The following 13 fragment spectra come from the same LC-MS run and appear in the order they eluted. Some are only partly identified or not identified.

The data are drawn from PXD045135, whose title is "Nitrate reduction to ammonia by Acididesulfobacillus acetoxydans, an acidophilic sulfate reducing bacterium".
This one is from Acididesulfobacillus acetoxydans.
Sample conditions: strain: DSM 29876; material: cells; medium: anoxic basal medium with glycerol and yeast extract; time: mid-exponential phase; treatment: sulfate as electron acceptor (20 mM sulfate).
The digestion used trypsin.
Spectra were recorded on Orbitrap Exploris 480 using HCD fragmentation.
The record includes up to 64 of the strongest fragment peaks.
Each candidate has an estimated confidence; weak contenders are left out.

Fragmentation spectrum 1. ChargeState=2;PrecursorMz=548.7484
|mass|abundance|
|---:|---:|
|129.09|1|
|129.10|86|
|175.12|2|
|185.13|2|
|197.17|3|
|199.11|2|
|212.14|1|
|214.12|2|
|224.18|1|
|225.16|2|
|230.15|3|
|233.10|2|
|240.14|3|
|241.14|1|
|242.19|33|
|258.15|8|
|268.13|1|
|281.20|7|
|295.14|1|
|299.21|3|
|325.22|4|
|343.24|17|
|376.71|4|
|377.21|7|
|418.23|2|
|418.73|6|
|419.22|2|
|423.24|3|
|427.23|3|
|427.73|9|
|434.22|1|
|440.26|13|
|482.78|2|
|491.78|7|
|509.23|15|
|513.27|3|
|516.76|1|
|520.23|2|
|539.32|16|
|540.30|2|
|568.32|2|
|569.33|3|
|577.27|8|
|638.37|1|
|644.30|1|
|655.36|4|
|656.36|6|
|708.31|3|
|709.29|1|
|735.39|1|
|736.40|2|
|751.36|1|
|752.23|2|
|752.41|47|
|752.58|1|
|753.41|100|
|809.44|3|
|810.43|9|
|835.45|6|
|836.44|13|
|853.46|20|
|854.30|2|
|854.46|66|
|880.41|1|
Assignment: MEKMPGM[Oxidation]EK [0.90]
Chemical formula: C44H77N11O15S3 | Explained intensity: 19% | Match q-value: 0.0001 | Precursor neutral mass: 1095.482 Da
Labelled peaks:
129.10,y1-18
233.10,a2
258.15,y2-18
513.27,y5-64
520.23,b4
577.27,y5
644.30,y6-64
708.31,y6
Further peaks fit a co-eluting peptide: LKTPSQPPAR [z=2] - y1 175.12, b2 242.19, b3 343.24, y4 440.26, y5 568.32, y7 752.41, y8 853.46

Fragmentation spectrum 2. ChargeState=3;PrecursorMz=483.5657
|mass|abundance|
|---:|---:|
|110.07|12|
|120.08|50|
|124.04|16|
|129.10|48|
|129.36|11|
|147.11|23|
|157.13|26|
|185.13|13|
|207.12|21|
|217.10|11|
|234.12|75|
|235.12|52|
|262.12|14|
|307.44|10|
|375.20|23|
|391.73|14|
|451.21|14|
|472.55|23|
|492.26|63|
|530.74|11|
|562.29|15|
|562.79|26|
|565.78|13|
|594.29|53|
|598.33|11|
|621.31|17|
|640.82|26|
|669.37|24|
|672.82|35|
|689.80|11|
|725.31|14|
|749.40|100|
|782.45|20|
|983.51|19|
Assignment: NFGM[Oxidation]PHPEGYRK [0.90]
Chemical formula: C64H93N19O18S | Explained intensity: 64% | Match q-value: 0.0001 | Precursor neutral mass: 1447.675 Da
Labelled peaks:
110.07,H immonium
120.08,F immonium
129.10,y1-18
147.11,y1
207.12,internal-PH-28
234.12,a2
235.12,internal-PH
262.12,b2
375.20,y6^2+
492.26,y8^2+
562.29,y10-64^2+
565.78,y9^2+
594.29,y10^2+
749.40,y6
983.51,y8

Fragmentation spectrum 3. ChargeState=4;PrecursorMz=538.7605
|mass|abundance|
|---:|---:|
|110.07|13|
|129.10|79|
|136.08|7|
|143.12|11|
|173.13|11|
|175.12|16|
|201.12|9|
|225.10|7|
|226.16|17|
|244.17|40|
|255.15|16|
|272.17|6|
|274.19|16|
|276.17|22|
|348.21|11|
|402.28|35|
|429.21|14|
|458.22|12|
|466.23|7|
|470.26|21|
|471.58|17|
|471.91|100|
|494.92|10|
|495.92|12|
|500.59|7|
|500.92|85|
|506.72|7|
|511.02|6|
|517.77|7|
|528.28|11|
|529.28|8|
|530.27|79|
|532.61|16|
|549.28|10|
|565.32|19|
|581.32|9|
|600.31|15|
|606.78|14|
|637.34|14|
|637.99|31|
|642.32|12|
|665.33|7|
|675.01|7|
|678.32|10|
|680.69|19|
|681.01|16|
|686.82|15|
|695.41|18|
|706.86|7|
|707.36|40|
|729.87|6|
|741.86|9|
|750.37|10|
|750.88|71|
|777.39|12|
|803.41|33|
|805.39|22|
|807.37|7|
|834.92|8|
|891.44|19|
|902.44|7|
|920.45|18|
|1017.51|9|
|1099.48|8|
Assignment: RAETAAASGAAAGEEEDPGVHR [0.60]
Precursor neutral mass: 2151.013 Da
Labelled peaks:
110.07,H immonium
175.12,y1
529.28,b5
565.32,y5
600.31,b6

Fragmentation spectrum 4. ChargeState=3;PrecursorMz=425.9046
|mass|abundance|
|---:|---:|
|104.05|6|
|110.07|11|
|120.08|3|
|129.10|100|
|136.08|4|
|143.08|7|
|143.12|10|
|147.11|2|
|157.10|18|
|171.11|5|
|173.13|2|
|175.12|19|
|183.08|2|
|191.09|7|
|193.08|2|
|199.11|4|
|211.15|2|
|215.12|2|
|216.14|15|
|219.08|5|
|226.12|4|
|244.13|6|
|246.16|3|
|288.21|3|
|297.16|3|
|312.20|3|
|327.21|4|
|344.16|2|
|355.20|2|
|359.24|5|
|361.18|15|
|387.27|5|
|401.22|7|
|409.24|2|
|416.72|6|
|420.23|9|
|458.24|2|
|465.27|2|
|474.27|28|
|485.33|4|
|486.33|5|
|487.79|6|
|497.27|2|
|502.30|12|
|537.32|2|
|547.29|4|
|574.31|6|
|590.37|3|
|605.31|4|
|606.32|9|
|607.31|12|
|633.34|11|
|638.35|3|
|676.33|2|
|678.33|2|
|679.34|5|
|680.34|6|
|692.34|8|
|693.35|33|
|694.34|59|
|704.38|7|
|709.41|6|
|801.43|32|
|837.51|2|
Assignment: KMSKPAMDVLR [0.98]
Chemical formula: C54H98N16O15S2 | Explained intensity: 20% | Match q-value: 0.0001 | Precursor neutral mass: 1274.692 Da
Labelled peaks:
104.05,M immonium
175.12,y1
288.21,y2
387.27,y3
401.22,y7^2+
420.23,precursor-17^3+
458.24,b4-17
465.27,y8^2+
502.30,y4
633.34,y5
638.35,precursor^2+
704.38,y6
801.43,y7

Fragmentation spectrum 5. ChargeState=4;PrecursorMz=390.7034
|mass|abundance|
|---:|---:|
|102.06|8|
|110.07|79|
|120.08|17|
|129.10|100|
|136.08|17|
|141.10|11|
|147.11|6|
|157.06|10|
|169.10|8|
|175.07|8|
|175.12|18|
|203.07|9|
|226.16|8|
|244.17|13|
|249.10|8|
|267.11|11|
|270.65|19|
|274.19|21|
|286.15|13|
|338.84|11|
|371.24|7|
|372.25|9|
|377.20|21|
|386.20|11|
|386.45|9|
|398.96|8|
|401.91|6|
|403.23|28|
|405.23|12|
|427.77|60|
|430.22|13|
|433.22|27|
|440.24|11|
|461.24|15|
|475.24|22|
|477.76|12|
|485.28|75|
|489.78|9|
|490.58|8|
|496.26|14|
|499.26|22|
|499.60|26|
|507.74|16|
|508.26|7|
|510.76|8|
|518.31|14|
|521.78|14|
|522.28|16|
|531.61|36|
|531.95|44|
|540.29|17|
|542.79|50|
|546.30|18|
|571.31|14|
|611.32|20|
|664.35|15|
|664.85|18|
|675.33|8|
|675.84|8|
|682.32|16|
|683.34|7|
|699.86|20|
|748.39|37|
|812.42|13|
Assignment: REFIHEHAHEVR [0.99]
Chemical formula: C68H102N24O19 | Explained intensity: 38% | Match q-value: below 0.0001 | Precursor neutral mass: 1558.784 Da
Labelled peaks:
102.06,E immonium
110.07,H immonium
120.08,F immonium
175.12,y1
270.65,y4^2+
274.19,y2
286.15,b2
338.84,y8^3+
386.20,precursor-18^4+
386.45,precursor-17^4+
403.23,y3
405.23,a3
430.22,y7-18^2+
433.22,b3
475.24,b7^2+
507.74,y8^2+
510.76,b8^2+
518.31,a4
522.28,y4-18
540.29,y4
546.30,b4
611.32,y5
748.39,y6
812.42,b6

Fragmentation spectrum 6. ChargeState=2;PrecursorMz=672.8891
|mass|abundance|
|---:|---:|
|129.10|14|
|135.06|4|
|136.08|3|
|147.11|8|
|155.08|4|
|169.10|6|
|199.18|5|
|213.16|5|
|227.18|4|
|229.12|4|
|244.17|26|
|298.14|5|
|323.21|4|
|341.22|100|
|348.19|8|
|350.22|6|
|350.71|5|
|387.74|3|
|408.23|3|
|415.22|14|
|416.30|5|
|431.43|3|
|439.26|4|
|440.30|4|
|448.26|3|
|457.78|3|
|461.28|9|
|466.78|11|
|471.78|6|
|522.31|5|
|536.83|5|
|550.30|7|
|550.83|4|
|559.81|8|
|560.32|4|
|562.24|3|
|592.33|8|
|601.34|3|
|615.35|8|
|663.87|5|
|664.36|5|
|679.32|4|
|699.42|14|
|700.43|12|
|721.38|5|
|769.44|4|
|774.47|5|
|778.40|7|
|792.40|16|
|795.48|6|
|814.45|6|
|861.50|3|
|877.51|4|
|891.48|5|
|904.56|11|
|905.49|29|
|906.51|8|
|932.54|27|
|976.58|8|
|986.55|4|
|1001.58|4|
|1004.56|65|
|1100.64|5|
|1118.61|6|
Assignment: LLGEHGNALVPPK [0.99]
Chemical formula: C61H101N17O17 | Explained intensity: 60% | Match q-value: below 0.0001 | Precursor neutral mass: 1343.764 Da
Labelled peaks:
129.10,y1-18
147.11,y1
199.18,a2
213.16,internal-LV
227.18,b2
244.17,y2
323.21,y3-18
341.22,y3
440.30,y4
466.78,y9^2+
522.31,a5
550.30,b5
559.81,y11^2+
663.87,precursor-18^2+
721.38,b7
792.40,b8
795.48,y8
905.49,b9
932.54,y9
986.55,b10-18
1004.56,b10
1118.61,y11

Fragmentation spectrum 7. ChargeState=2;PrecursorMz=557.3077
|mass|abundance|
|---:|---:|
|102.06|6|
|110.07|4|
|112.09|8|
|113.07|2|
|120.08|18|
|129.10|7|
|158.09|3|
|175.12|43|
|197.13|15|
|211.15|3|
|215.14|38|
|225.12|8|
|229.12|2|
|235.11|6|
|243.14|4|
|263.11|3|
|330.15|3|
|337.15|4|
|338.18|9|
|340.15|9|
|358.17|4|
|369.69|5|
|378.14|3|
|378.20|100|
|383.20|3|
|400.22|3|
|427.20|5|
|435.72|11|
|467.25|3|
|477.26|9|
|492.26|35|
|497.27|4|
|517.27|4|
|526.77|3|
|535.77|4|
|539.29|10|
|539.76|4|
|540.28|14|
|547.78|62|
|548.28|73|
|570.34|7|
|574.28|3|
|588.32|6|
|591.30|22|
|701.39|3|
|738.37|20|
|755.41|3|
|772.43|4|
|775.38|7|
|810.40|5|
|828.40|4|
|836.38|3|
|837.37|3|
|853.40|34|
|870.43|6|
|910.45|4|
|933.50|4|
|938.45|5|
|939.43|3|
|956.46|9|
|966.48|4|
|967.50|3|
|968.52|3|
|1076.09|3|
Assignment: AAAQALAGLGDR [0.90]
Chemical formula: C46H80N16O16 | Explained intensity: 26% | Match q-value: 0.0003 | Precursor neutral mass: 1112.601 Da
Labelled peaks:
112.09,R-17 immonium
158.09,y1-17
175.12,y1
330.15,y3-17
378.20,y8-17^2+
477.26,y10-18^2+
517.27,y5
588.32,y6
701.39,y7
755.41,y8-17
772.43,y8

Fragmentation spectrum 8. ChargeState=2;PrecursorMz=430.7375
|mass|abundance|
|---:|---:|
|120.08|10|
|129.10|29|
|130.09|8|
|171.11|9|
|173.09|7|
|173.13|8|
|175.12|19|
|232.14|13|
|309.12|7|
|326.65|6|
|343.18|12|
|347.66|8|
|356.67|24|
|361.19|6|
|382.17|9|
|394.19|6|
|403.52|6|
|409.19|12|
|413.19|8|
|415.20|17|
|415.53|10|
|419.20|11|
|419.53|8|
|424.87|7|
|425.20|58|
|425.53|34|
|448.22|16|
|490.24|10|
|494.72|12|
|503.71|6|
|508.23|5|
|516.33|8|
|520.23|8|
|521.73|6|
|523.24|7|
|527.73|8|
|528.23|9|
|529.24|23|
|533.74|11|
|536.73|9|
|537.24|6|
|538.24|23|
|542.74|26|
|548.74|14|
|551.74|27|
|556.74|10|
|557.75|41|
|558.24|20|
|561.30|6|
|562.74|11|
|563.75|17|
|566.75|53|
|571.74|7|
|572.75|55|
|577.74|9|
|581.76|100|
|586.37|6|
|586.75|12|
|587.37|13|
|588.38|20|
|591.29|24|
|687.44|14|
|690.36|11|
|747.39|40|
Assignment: LGVTWER [0.90]
Chemical formula: C39H61N11O11 | Explained intensity: 11% | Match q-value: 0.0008 | Precursor neutral mass: 859.460 Da
Labelled peaks:
171.11,b2
175.12,y1
490.24,y3
591.29,y4
690.36,y5
747.39,y6

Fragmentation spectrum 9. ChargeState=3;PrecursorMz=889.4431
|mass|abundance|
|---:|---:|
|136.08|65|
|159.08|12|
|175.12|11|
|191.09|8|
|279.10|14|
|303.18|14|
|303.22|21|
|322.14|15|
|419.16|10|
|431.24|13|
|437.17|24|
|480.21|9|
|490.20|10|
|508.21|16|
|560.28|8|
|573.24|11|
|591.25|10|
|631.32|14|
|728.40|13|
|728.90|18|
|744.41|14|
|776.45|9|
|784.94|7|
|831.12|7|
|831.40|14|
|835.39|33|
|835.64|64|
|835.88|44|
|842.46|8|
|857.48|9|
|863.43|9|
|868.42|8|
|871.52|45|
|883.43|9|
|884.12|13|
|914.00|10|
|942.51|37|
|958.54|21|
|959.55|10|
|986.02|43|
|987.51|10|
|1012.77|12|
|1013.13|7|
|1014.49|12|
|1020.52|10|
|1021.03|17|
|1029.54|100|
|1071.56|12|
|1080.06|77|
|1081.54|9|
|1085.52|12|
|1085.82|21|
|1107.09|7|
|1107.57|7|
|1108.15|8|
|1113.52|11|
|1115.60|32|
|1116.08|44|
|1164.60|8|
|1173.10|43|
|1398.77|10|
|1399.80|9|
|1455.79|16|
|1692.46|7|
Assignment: TGYDATSSGGSNLGPTNKTLLAEAGQR [0.99]
Chemical formula: C110H180N34O43 | Explained intensity: 62% | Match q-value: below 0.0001 | Precursor neutral mass: 2665.307 Da
Labelled peaks:
136.08,Y immonium
159.08,b2
175.12,y1
279.10,internal-YD
303.18,y2
322.14,b3
419.16,b4-18
431.24,y4
437.17,b4
480.21,a5
490.20,b5-18
508.21,b5
560.28,y5
591.25,b6-18
631.32,y6
728.40,y14^2+
728.90,y14^2+ 13C
744.41,y7
776.45,y15-17^2+
784.94,y15^2+
857.48,y8
883.43,precursor-18^3+
914.00,y18^2+
942.51,y19^2+
958.54,y9
986.02,y20^2+
1020.52,y21-18^2+
1021.03,y21-17^2+
1029.54,y21^2+
1071.56,y22-17^2+
1080.06,y22^2+
1115.60,y23^2+
1164.60,y24-17^2+
1173.10,y24^2+
1398.77,y13
1455.79,y14

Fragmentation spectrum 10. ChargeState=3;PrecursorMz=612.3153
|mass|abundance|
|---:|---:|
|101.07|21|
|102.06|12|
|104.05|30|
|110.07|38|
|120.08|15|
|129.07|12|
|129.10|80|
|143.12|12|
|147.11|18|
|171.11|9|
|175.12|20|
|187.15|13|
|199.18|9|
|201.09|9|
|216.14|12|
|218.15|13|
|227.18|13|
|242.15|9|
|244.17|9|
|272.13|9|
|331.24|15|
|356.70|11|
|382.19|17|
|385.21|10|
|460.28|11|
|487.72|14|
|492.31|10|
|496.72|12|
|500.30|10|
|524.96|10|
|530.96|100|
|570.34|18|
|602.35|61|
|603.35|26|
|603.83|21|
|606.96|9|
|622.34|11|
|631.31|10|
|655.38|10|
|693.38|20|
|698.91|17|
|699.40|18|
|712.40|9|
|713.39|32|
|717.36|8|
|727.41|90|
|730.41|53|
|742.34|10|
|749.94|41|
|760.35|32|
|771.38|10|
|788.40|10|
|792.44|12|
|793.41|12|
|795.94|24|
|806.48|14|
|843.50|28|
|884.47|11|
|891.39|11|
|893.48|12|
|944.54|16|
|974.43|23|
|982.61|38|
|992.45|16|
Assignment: SKQSEAEMTLQAAELAK [0.99]
Chemical formula: C76H131N21O29S | Explained intensity: 43% | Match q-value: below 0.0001 | Precursor neutral mass: 1833.924 Da
Labelled peaks:
101.07,Q immonium
102.06,E immonium
104.05,M immonium
129.10,y1-18
147.11,y1
216.14,b2
218.15,y2
272.13,b5-17^2+
331.24,y3
356.70,y7-18^2+
385.21,internal-AAEL
460.28,y4
487.72,b9-18^2+
496.72,b9^2+
602.35,y6
631.31,b6
712.40,y7-18
713.39,y7-17
730.41,y7
742.34,b7-18
760.35,b7
843.50,y8
891.39,b8
944.54,y9
974.43,b9-18
992.45,b9

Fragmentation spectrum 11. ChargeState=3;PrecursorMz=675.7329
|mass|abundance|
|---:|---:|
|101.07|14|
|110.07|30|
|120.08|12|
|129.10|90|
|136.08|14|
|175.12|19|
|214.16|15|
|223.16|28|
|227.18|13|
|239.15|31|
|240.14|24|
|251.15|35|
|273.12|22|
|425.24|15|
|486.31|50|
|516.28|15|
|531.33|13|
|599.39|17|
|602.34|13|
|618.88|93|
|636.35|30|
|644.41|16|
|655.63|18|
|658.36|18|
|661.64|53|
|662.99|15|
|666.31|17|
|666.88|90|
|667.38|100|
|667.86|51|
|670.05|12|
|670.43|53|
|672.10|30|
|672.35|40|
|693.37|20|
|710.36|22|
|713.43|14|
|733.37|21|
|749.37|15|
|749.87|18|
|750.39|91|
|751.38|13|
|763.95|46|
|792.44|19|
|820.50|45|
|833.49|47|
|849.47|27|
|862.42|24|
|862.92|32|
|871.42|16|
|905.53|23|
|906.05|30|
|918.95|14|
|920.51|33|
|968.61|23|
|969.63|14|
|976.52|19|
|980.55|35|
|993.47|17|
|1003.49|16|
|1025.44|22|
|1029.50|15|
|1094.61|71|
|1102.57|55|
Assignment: TNGLLTEEKAPVKLVTVGR [0.90]
Chemical formula: C89H157N25O28 | Explained intensity: 12% | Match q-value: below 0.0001 | Precursor neutral mass: 2024.177 Da
Labelled peaks:
175.12,y1
273.12,b3
531.33,y5
644.41,y6
670.05,precursor-17^3+
713.43,y13^2+
763.95,y14^2+
820.50,y15^2+
905.53,y17^2+
968.61,y9
Further peaks fit a co-eluting peptide: QKNFYALPITR [z=2] - y4 486.31, y5 599.39, y6 670.43, y7 833.49, y8 980.55, y9 1094.61

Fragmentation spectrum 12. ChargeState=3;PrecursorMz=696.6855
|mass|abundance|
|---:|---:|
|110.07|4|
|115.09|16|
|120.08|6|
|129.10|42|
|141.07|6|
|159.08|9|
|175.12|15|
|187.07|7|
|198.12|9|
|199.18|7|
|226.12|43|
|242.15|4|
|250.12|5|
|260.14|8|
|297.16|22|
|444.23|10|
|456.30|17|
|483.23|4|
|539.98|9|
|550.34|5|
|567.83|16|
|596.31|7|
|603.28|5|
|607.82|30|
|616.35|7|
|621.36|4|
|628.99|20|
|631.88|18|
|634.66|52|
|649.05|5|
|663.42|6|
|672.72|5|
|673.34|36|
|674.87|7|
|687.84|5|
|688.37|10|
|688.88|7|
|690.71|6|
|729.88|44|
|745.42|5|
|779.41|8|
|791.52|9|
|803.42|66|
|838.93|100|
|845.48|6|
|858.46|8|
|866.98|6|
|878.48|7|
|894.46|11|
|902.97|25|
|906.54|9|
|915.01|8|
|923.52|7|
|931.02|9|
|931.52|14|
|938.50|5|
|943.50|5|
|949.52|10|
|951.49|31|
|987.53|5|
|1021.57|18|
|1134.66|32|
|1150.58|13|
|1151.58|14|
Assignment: GEPQAFLMGNSATGRDLAPR [0.90]
Chemical formula: C88H142N28O29S | Explained intensity: 56% | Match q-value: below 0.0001 | Precursor neutral mass: 2087.035 Da
Labelled peaks:
120.08,F immonium
159.08,a2
175.12,y1
187.07,b2
198.12,internal-PQ-28
226.12,internal-PQ
297.16,internal-PQA
444.23,internal-PQAF
456.30,y4
483.23,b5
607.82,y12^2+
634.66,y18^3+
673.34,y13^2+
729.88,y14^2+
803.42,y15^2+
838.93,y16^2+
894.46,y17-17^2+
902.97,y17^2+
951.49,y18^2+
Further peaks fit a co-eluting peptide: MKLDDKLYLVR [z=2] - b2 260.14, y4 550.34, b5 603.28, y5 663.42, y6 791.52, y7 906.54, y8 1021.57, y9 1134.66

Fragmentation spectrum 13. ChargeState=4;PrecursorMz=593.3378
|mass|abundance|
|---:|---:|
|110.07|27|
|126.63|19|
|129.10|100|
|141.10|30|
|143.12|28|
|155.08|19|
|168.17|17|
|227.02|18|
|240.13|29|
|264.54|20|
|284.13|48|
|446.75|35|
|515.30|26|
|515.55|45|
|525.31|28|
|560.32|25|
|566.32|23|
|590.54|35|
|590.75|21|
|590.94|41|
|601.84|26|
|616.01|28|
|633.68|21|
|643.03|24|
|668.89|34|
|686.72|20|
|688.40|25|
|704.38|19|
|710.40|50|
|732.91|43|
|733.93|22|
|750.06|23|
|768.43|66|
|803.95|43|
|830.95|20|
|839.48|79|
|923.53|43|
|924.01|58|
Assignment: KIPGEPAAAAQELVRLLHEEAK [0.90]
Chemical formula: C105H176N30O32 | Explained intensity: 50% | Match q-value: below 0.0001 | Precursor neutral mass: 2369.322 Da
Labelled peaks:
110.07,H immonium
129.10,y1-18
240.13,internal-PAA
284.13,internal-PGE
525.31,b5
616.01,y17^3+
668.89,y11^2+
710.40,y20^3+
732.91,y12^2+
768.43,y13^2+
803.95,y14^2+
830.95,y15-17^2+
839.48,y7
923.53,y17^2+